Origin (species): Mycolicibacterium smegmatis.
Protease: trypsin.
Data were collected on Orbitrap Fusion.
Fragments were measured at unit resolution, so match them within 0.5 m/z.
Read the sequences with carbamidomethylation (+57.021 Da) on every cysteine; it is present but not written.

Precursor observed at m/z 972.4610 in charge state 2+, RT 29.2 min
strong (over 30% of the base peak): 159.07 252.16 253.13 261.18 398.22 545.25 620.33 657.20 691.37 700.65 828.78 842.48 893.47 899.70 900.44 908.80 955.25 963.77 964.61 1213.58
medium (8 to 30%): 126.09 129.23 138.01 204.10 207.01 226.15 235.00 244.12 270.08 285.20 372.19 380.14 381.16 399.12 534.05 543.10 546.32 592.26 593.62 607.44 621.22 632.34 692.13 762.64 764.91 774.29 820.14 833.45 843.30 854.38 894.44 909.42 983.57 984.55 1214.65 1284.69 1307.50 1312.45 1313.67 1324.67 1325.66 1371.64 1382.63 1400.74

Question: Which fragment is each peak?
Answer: 159.07 [imm(W)] | 244.12 [y2-NH3+] | 261.18 [y2+] | 380.14 [y3-H2O+] | 381.16 [y3-NH3+] | 398.22 [y3+] | 399.12 [y3+ iso1] | 545.25 [y4+] | 546.32 [y4+ iso1] | 592.26 [a5+] | 607.44 [b10++] | 620.33 [b5+] | 621.22 [b5+ iso1] | 632.34 [y5+] | 842.48 [b14++ or y7-H2O+] | 854.38 [b7+] | 899.70 [b15++] | 963.77 [precursor-H2O++] | 983.57 [b8+] | 1213.58 [b10+] | 1214.65 [b10+ iso1] | 1324.67 [y11+] | 1325.66 [y11+ iso1] | 1371.64 [a12+] | 1382.63 [b12-NH3+]

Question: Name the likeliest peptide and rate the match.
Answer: GYWGRPHETEVSFHNK
Estimated probability: 99%